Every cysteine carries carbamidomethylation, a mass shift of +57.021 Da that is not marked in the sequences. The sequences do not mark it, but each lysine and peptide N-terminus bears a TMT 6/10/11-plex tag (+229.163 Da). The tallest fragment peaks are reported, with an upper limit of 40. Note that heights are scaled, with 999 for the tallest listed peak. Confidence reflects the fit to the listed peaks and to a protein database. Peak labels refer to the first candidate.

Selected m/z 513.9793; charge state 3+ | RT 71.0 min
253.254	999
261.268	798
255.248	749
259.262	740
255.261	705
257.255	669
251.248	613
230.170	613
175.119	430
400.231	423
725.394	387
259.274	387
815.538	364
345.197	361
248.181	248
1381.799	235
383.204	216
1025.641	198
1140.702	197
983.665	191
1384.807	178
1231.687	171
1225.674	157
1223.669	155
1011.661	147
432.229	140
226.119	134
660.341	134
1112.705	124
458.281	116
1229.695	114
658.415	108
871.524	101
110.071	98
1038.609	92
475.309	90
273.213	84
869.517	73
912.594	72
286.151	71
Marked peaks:
  175.119 y1
  400.231 y3
  725.394 y6
  345.197 b1
  458.281 b2
  815.538 b3
  912.594 b4
  1011.661 b5
  1140.702 b6
  286.151 y2-NH3
  383.204 y3-NH3
  983.665 a5
  1112.705 a6
  230.170 tag ion
Suggested sequence: DLKPVEPQR (prob. 99%)
PTMs: only the fixed ones
Precursor error: -1.7 ppm
Matched intensity: 31%
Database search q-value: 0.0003

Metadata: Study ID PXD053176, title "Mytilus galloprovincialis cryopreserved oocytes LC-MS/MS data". Sample origin: Mytilus galloprovincialis. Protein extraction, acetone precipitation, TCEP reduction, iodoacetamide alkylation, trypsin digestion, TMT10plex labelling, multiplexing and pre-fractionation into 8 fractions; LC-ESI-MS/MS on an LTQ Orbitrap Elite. Digestion protease: trypsin. MS/MS acquired on LTQ Orbitrap Elite.